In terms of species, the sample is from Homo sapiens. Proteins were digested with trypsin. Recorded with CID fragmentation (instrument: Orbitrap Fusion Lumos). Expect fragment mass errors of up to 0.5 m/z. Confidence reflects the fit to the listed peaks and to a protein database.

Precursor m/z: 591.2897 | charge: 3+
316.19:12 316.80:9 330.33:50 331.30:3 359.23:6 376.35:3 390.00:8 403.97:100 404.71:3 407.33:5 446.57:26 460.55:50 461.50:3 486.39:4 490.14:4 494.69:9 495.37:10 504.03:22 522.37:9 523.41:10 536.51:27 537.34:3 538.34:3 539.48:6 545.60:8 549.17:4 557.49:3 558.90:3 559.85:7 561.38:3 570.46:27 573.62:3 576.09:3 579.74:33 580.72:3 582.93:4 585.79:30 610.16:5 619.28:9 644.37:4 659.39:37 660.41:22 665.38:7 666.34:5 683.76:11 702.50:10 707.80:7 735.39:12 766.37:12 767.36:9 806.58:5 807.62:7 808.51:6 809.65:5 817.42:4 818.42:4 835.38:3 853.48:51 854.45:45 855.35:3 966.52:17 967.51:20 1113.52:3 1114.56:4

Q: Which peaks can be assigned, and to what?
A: 330.33 [b3 2+]; 359.23 [b1]; 403.97 [b4 2+]; 407.33 [y3]; 460.55 [b5 2+]; 504.03 [b6 2+]; 522.37 [b2]; 536.51 [y4]; 537.34 [y4 13C]; 545.60 [b7-H2O 2+]; 557.49 [y9 2+]; 619.28 [b8 2+]; 659.39 [b3]; 665.38 [y5]; 683.76 [b9 2+]; 766.37 [y6]; 806.58 [b4]; 853.48 [y7]; 966.52 [y8]; 1113.52 [y9]

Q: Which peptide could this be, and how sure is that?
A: [+229.1629]-EYHFISTEEMTR
ID confidence: 99%
Competing matches: -